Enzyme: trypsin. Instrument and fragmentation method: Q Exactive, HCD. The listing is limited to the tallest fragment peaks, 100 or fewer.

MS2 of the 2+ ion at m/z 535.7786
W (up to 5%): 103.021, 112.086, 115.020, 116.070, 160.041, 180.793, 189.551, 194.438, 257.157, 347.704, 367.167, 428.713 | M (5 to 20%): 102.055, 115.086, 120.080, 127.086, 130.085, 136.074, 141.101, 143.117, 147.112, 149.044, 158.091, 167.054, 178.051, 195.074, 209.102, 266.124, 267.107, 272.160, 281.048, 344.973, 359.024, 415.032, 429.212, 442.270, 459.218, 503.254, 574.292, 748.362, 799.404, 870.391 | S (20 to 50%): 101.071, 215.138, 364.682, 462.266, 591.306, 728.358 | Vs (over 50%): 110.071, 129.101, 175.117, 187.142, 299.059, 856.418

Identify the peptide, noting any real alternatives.
1) TLGAHETSVR	0.99

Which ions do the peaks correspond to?
175.117 y(1), 462.266 y(4), 591.306 y(5), 728.358 y(6), 364.682 y(6)++, 799.404 y(7), 856.418 y(8), 428.713 y(8)++, 215.138 b(2), 272.160 b(3), 158.091 y(1)-NH3, 257.157 y(2)-NH3, 574.292 y(5)-NH3, 187.142 a(2), 209.102 int AH, 266.124 int GAH, 267.107 int HE, 102.055 imm E, 110.071 imm H, 112.086 imm R-NH3